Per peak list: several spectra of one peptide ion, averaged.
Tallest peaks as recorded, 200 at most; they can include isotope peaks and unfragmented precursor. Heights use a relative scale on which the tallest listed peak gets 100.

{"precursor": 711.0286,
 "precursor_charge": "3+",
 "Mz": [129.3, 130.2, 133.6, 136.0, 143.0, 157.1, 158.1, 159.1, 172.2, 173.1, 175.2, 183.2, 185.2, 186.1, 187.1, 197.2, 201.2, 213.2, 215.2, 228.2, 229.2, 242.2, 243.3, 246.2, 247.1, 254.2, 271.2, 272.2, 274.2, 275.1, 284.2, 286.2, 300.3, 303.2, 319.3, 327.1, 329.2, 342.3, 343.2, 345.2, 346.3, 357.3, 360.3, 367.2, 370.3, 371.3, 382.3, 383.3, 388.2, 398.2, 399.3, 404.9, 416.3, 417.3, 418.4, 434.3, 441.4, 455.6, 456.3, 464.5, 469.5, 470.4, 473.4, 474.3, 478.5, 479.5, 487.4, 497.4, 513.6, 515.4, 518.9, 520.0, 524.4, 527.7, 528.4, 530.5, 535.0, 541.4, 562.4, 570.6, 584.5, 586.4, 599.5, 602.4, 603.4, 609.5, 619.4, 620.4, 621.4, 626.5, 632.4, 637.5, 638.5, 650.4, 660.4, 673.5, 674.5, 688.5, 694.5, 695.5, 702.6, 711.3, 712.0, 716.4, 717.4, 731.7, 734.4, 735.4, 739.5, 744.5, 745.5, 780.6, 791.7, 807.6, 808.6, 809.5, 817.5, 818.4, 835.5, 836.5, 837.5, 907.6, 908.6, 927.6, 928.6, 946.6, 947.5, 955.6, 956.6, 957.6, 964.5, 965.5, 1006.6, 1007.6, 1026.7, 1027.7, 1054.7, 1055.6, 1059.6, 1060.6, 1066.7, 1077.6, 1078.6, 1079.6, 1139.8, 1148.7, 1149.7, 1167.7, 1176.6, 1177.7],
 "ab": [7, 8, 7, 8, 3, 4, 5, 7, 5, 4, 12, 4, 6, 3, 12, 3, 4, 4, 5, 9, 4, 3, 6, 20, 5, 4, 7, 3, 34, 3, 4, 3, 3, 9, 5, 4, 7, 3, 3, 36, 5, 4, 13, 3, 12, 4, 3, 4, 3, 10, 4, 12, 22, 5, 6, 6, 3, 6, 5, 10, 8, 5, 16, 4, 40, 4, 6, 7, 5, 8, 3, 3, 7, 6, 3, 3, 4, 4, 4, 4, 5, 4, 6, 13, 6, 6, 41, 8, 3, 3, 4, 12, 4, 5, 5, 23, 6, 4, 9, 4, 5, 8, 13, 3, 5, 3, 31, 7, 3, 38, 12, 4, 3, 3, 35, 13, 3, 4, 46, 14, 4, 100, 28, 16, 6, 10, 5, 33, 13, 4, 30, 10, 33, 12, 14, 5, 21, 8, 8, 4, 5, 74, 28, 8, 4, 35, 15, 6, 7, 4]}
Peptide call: NRVPGIGNFVLETN[Deamidated]GQMQR
Estimated probability: 99%
Not ruled out: nothing close
Modifications: deamidation on N14
Chemical formula: C90H147N29O29S
Calculated mass: 2130.0640 Da
Matched intensity: 44%
Cleavages seen: 17 of 18
Residues the ladder does not order: P4-G5
Marked peaks: 175.2 y1 | 243.3 a2 | 271.2 b2 | 303.2 y2 | 342.3 a3 | 370.3 b3 | 371.3 b3 iso1 | 404.9 b8²⁺ | 416.3 y3-H2O | 434.3 y3 | 469.5 b9-H2O²⁺ | 478.5 b9²⁺ | 524.4 b5 | 562.4 y4 | 602.4 y5-NH3 | 603.4 y5-NH3 iso1 | 619.4 y5 | 620.4 y5 iso1 | 637.5 b6 | 638.5 b6 iso1 | 673.5 y18³⁺ | 694.5 b7 | 695.5 b7 iso1 | 734.4 y6 | 735.4 y6 iso1 | 808.6 b8 | 809.5 b8 iso1 | 817.5 y7-H2O | 835.5 y7 | 836.5 y7 iso1 | 946.6 y8-H2O | 955.6 b9 | 956.6 b9 iso1 | 964.5 y8 | 965.5 y8 iso1 | 1054.7 b10 | 1055.6 b10 iso1 | 1059.6 y9-H2O | 1060.6 y9-H2O iso1 | 1077.6 y9 | 1078.6 y9 iso1 | 1167.7 b11 | 1176.6 y10 | 1177.7 y10 iso1

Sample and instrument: Organism of origin: Zea mays. Fragmentation used: HCD. Fragment masses are of low resolution, good to about 0.5 m/z.